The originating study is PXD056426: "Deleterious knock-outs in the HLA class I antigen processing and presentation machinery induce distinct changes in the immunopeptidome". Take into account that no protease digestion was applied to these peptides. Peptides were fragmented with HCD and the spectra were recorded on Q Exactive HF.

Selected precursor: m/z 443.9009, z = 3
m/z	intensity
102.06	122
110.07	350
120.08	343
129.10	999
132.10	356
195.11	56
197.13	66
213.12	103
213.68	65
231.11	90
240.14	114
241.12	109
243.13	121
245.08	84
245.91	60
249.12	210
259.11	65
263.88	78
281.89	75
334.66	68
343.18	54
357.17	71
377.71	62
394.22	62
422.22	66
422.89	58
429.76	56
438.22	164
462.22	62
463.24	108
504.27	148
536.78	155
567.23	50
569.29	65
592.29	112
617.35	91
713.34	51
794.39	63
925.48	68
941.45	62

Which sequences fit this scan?
KEFGGGHIKDEL
Assignment confidence: 0.99

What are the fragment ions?
102.06 is imm(E); 110.07 is imm(H); 120.08 is imm(F); 132.10 is y_1; 240.14 is b_2-H2O; 241.12 is b_2-NH3; 243.13 is y_2-H2O; 245.08 is internal DE; 357.17 is b_7^2; 377.71 is y_6^2; 438.22 is prec-NH3^3; 463.24 is y_9^2; 504.27 is y_4; 536.78 is y_10^2; 592.29 is y_11-H2O^2; 617.35 is y_5; 713.34 is b_7; 925.48 is y_9

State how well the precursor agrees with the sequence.
The deviation from the calculated m/z of 443.8981 is +6.3 ppm.

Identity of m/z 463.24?
What appears at m/z 463.24 is y_9^2, namely the last 9 residues (GGGHIKDEL), charge 2+.